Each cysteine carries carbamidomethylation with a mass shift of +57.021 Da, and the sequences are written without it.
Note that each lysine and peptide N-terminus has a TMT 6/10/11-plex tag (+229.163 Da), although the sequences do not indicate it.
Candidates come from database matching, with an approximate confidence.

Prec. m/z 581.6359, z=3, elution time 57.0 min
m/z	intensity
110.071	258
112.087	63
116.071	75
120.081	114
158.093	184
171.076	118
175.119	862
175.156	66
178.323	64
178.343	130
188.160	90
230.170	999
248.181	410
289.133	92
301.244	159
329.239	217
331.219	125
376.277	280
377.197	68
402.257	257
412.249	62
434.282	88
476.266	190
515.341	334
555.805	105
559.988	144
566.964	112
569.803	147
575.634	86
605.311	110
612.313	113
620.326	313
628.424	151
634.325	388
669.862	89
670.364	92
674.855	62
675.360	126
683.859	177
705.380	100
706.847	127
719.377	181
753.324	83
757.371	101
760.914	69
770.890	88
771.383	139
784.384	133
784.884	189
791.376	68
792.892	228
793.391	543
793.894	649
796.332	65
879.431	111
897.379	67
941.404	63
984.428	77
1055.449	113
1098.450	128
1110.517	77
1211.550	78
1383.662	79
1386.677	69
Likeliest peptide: TALINSTGEEVAMR + a sodium ion in place of a proton (+21.982 Da) (site open) [high]
Source protein: Prelamin-A/C (LMNA, P02545) | Protein positions: 528-541 | Protein's organism: Homo sapiens | Observed mass: 1741.886 Da
Assignments:
imm(R-17): 112.087
y1-17: 158.093
y1: 175.119
intact tag: 230.170
y2-17: 289.133
b1: 331.219
y3: 377.197
b2: 402.257
y4: 476.266
b3: 515.341
parent-18^3+: 575.634
y5: 605.311
b4: 628.424
y13^2+: 706.847
y7-17: 796.332
y8-17: 897.379
y10-17: 1098.450
y11-17: 1211.550

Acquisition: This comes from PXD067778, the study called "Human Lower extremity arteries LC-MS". The sample analysed here came from Homo sapiens. The study screens proteins in lower extremity arteries from patients with type 2 diabetes and from non-diabetic controls to find therapeutic targets for diabetic vascular complications. Three diabetic and three control artery samples, obtained at amputation, were labelled with a 6-plex TMT and measured together in repeated injections. The sample: material: lower extremity artery. The protein sample was treated with trypsin for digestion. Setup: TripleTOF 5600, HCD.